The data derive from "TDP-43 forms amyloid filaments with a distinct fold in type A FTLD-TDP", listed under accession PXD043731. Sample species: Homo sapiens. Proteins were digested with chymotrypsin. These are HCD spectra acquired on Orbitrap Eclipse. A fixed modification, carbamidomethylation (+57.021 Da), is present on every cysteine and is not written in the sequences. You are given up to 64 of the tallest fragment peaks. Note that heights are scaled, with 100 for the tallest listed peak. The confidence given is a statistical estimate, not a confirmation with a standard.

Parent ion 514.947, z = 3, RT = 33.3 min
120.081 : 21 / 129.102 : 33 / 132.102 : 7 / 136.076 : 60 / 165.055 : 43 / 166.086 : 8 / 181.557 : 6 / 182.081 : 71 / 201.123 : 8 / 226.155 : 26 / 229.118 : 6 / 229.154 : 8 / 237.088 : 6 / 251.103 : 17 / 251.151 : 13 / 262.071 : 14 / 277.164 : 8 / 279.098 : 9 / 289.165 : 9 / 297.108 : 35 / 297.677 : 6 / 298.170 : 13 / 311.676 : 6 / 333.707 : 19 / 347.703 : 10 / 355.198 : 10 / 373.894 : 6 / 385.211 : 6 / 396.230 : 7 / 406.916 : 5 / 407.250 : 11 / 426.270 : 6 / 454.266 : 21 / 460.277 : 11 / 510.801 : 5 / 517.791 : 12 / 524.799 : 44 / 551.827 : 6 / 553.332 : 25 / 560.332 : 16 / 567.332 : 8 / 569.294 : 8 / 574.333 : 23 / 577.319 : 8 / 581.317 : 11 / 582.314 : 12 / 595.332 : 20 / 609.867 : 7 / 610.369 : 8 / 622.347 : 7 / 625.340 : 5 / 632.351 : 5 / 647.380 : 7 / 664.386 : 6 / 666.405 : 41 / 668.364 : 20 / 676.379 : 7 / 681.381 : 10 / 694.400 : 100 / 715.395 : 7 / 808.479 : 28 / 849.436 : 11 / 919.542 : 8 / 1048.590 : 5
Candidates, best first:
1. LHRTSVPKEVVDY (99%)
Modified residues: none | Calculated mass: 1541.8202 Da | Matched intensity: 63% | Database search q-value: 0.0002 | Protein: Trifunctional enzyme subunit beta, mitochondrial (HADHB, P55084) | Residues: 88-100 | Order not fixed by the main ion series: L1-H2, T4-S5
Fragment assignments:
immonium Y: 136.076
y1: 182.081
int(EV-CO): 201.123
int(PK): 226.155
int(EV): 229.118
b2: 251.151
y2-H2O: 279.098
b5-H2O++: 289.165
y2: 297.108
b5++: 298.170
b6++: 347.703
int(PKE): 355.198
int(TSVP): 385.211
b7++: 396.230
b3: 407.250
int(VPKE): 454.266
b8++: 460.277
b9++: 524.799
int(PKEVV): 553.332
a5: 567.332
b10++: 574.333
b5-H2O: 577.319
b5: 595.332
a6: 666.405
int(PKEVVD): 668.364
b12++: 681.381
b6: 694.400
y7: 849.436
b8: 919.542
b9: 1048.590